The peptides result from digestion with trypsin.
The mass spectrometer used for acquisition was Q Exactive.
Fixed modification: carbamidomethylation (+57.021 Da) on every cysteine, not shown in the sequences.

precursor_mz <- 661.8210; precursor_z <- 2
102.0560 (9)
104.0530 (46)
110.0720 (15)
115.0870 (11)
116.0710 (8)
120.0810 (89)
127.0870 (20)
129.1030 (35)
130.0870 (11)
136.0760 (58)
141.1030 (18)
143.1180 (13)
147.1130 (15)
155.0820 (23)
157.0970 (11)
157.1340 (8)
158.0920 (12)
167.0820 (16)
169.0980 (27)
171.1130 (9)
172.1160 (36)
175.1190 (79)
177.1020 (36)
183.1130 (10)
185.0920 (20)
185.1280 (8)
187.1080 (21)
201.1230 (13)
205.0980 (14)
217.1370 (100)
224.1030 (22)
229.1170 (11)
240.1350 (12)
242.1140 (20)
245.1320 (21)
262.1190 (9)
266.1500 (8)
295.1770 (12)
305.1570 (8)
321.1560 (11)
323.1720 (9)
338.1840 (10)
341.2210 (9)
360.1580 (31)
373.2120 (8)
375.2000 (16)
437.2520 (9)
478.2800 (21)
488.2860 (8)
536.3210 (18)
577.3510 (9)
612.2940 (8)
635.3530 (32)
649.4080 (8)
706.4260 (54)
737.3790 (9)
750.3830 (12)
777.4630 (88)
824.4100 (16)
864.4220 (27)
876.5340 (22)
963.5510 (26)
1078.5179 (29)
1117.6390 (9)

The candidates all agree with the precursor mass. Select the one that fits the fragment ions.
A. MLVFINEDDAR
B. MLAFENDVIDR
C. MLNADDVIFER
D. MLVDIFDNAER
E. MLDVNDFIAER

E - MLDVNDFIAER.

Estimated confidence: secure, 99%
Explained peaks: Imm-E 102.06, Imm-M 104.05, Imm-F 120.08, y1-NH3 158.09, y1 175.12, a2 217.14, b2 245.13, b3 360.16, y3 375.20, y4 488.29, y5 635.35, y6 750.38, y7 864.42, y9 1078.52